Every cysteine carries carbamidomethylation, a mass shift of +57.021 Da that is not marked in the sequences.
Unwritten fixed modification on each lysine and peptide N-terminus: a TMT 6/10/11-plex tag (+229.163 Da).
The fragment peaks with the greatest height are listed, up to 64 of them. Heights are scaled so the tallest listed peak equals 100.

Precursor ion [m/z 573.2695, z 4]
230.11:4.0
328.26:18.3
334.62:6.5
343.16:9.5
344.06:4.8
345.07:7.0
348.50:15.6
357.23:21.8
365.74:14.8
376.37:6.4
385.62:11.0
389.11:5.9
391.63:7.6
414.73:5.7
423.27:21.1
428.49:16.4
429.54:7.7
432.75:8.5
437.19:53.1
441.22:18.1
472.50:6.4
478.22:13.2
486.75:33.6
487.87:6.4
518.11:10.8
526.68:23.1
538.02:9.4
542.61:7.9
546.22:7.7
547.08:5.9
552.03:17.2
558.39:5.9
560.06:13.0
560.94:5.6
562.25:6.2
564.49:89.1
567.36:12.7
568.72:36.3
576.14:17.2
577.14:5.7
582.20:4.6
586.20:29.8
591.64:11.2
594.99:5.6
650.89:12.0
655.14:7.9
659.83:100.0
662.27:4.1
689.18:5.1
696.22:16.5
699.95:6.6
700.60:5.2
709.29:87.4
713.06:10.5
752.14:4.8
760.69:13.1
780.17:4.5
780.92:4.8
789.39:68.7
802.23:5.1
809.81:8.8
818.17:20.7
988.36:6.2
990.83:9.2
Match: MTNHCVFSANEDHETIR [0.99]
Molecular formula: C92[13C]4H149N28[15N]O32S2
Calculated monoisotopic mass: 2289.0469 Da
Error: +0.9 ppm
Explained intensity: 55%
Protein's organism: Mus musculus
Observed mass: 2289.049 Da
Order taken from the database: M1-N3, S8-E11, T15-R17
Explained peaks: y5 2+ (328.26) | b4 2+ (357.23) | y3 (389.11) | b5 2+ (437.19) | b6 2+ (486.75) | y4 (518.11) | y13 3+ (526.68) | prec-H2O 4+ (568.72) | b3 (576.14) | b3 M+1 (577.14) | y10 2+ (586.20) | y11-H2O 2+ (650.89) | y11 2+ (659.83) | b10 2+ or b4-NH3 (696.22) | y12 2+ (709.29) | b11 2+ (760.69) | y13 2+ (789.39) | b12 2+ (818.17)

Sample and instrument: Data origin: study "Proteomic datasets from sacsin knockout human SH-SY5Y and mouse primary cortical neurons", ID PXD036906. The sample was prepared from Mus musculus. Cleavage enzyme: trypsin. Fragmentation used: CID. MS2 resolution: low (0.5 m/z tolerance).